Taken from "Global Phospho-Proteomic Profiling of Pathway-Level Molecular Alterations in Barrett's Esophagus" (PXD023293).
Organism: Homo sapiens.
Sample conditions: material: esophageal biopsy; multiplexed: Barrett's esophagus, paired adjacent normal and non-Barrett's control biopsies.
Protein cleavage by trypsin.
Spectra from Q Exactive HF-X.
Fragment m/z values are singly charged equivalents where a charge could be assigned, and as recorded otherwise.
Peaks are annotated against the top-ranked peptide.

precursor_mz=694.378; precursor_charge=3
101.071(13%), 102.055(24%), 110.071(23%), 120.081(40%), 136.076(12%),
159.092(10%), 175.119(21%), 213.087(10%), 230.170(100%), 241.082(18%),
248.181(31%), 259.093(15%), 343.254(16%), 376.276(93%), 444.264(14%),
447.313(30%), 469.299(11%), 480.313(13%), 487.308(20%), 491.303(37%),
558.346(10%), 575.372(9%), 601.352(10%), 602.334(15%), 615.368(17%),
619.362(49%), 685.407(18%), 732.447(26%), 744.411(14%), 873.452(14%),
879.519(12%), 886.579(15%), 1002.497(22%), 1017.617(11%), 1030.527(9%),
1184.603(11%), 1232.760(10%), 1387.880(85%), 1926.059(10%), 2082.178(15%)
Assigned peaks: 101.07 Q immonium, 102.06 a1+, 120.08 F immonium, 230.17 tag ion, 241.08 int EE-H2O, 259.09 int EE, 376.28 y1+, 469.30 b2-H2O+, 487.31 b2+, 491.30 y2+, 601.35 y3-H2O+, 602.33 y3-NH3+, 615.37 b3+, 619.36 y3+, 732.45 y4+, 744.41 b4+, 873.45 b5+, 879.52 y5+, 1002.50 b6+, 1184.60 b8-H2O+
Best match: EK[+229.1629]QEEELSFLQDK[+229.1629] - 0.99
PTMs: a TMT 6/10/11-plex tag on K2 and a TMT 6/10/11-plex tag on K13; Calculated monoisotopic mass: 2080.1094 Da; Bond coverage: 10 of 12; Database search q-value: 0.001; Protein's organism: Homo sapiens